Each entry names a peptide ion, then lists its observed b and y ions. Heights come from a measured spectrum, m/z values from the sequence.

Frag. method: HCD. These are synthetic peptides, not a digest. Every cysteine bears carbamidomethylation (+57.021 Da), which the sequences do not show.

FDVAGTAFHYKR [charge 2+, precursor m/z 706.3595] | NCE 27
- 175.119 <2200> [y1]
- 263.103 <3701> [b2]
- 303.214 <1000> [y2]
- 362.171 <3101> [b3]
- 433.208 <1000> [b4]
- 461.748 <800> [y7++]
- 466.277 <1899> [y3]
- 490.259 <2000> [y8++]
- 525.778 <5098> [y9++]
- 575.312 <10000> [y10++]
- 603.336 <2100> [y4]
- 632.825 <2300> [y11++]
- 750.405 <2000> [y5]
- 821.442 <3101> [y6]
- 922.489 <2300> [y7]
- 946.442 <1100> [b9]
- 979.511 <7202> [y8]
- 1050.548 <5200> [y9]
- 1109.505 <1300> [b10]
- 1149.616 <900> [y10]
- 1237.600 <1000> [b11]

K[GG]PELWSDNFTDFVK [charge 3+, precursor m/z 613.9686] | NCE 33
- 147.113 <3201> [y1]
- 246.181 <1801> [y2]
- 340.198 <2300> [b2]
- 384.706 <800> [b5++]
- 393.250 <2300> [y3]
- 469.241 <2400> [b3]
- 508.277 <2900> [y4]
- 542.757 <500> [b8++]
- 582.325 <10000> [b4]
- 609.324 <8398> [y5]
- 756.393 <4900> [y6]
- 768.404 <3799> [b5]
- 847.396 <900> [b13++]
- 855.436 <1200> [b6]
- 870.436 <3401> [y7]
- 970.463 <1400> [b7]
- 985.463 <2600> [y8]
- 1072.495 <2900> [y9]
- 1084.506 <1200> [b8]

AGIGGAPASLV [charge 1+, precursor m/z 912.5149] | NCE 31
- 231.170 <200> [y2]
- 299.171 <200> [b4]
- 318.202 <500> [y3]
- 356.193 <400> [b5]
- 427.230 <1400> [b6]
- 486.292 <10000> [y5]
- 524.283 <300> [b7]
- 557.329 <400> [y6]
- 595.320 <700> [b8]
- 682.352 <700> [b9]
- 784.456 <200> [y9]
- 795.436 <500> [b10]

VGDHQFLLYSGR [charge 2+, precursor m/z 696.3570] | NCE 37
- 157.097 <200> [b2]
- 175.119 <1600> [y1]
- 232.140 <800> [y2]
- 272.124 <200> [b3]
- 319.172 <1700> [y3]
- 409.183 <2300> [b4]
- 482.236 <3201> [y4]
- 537.242 <2100> [b5]
- 560.799 <1000> [y9++]
- 595.320 <3999> [y5]
- 618.312 <200> [y10++]
- 646.823 <500> [y11++]
- 684.310 <900> [b6]
- 708.404 <5098> [y6]
- 797.394 <400> [b7]
- 855.472 <10000> [y7]
- 910.478 <400> [b8]
- 983.531 <7300> [y8]
- 1120.590 <500> [y9]
- 1235.617 <200> [y10]
- 1292.638 <100> [y11]

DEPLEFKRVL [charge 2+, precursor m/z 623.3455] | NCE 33
- 245.077 <1801> [b2]
- 342.130 <800> [b3]
- 396.242 <300> [y6++]
- 452.784 <1100> [y7++]
- 455.214 <200> [b4]
- 501.311 <10000> [y8++]
- 508.264 <200> [b8++]
- 515.366 <700> [y4]
- 565.832 <300> [y9++]
- 662.435 <1400> [y5]
- 791.477 <1899> [y6]
- 904.561 <800> [y7]
- 1001.614 <1100> [y8]

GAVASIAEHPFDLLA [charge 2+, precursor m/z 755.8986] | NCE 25
- 203.139 <4700> [y2]
- 228.134 <4500> [b3]
- 299.171 <2600> [b4]
- 316.223 <600> [y3]
- 386.203 <1200> [b5]
- 499.287 <800> [b6]
- 598.291 <3799> [b12++]
- 654.833 <5098> [b13++]
- 675.371 <900> [y6]
- 812.430 <900> [y7]
- 836.426 <1600> [b9]
- 941.473 <1300> [y8]
- 1012.510 <4500> [y9]
- 1125.594 <1801> [y10]
- 1195.574 <4299> [b12]
- 1212.626 <2900> [y11]
- 1283.663 <1700> [y12]
- 1308.658 <10000> [b13]

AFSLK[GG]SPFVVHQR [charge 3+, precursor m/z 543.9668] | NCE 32
- 175.119 <1600> [y1]
- 219.113 <3601> [b2]
- 220.622 <1100> [y3++]
- 270.156 <700> [y4++]
- 303.178 <1700> [y2]
- 306.145 <1899> [b3]
- 319.690 <400> [y5++]
- 393.224 <600> [y6++]
- 440.236 <6299> [y3]
- 441.751 <2500> [y7++]
- 485.267 <3701> [y8++]
- 539.305 <7700> [y4]
- 546.298 <700> [b9++]
- 606.336 <3601> [y9++]
- 638.373 <4299> [y5]
- 661.367 <500> [b5]
- 662.878 <900> [y10++]
- 706.394 <3201> [y11++]
- 728.391 <300> [b12++]
- 748.399 <400> [b6]
- 785.442 <1700> [y6]
- 882.494 <10000> [y7]
- 969.526 <6899> [y8]
- 992.520 <500> [b8]
- 1211.664 <600> [y9]

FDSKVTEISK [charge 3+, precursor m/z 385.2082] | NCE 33
- 147.113 <5698> [y1]
- 234.145 <10000> [y2]
- 263.103 <900> [b2]
- 347.229 <3701> [y3]
- 402.745 <1400> [y7++]
- 446.261 <900> [y8++]
- 476.271 <1500> [y4]
- 503.774 <1200> [y9++]
- 577.319 <7100> [y5]
- 676.388 <7900> [y6]
- 804.483 <1000> [y7]

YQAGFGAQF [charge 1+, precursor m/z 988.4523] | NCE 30
- 292.129 <10000> [b2]
- 294.145 <5498> [y2]
- 363.166 <3799> [b3]
- 420.188 <2400> [b4]
- 422.203 <900> [y4]
- 567.256 <3000> [b5]
- 569.272 <1600> [y5]
- 624.278 <1500> [b6]
- 626.293 <900> [y6]
- 695.315 <2300> [b7]
- 697.330 <1500> [y7]
- 823.373 <700> [b8]

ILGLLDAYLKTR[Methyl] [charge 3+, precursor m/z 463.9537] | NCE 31
- 189.135 <900> [y1]
- 227.175 <2300> [b2]
- 266.184 <200> [y4++]
- 284.197 <2900> [b3]
- 290.182 <1300> [y2]
- 347.716 <800> [y5++]
- 383.235 <2500> [y6++]
- 418.277 <2500> [y3]
- 440.748 <2900> [y7++]
- 497.290 <6699> [y8++]
- 531.361 <3999> [y4]
- 553.832 <1200> [y9++]
- 582.343 <10000> [y10++]
- 638.885 <3201> [y11++]
- 694.425 <5200> [y5]
- 765.462 <4700> [y6]
- 880.489 <9600> [y7]
- 993.573 <4099> [y8]

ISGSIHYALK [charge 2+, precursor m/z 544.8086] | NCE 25
- 147.113 <3000> [y1]
- 201.123 <3301> [b2]
- 258.145 <300> [b3]
- 260.197 <500> [y2]
- 345.177 <400> [b4]
- 444.751 <5000> [y8++]
- 488.267 <10000> [y9++]
- 494.297 <1000> [y4]
- 595.320 <500> [b6]
- 631.356 <2200> [y5]
- 744.440 <1000> [y6]
- 758.383 <400> [b7]
- 829.420 <900> [b8]
- 831.472 <400> [y7]
- 888.494 <5498> [y8]
- 942.504 <2500> [b9]
- 975.526 <6699> [y9]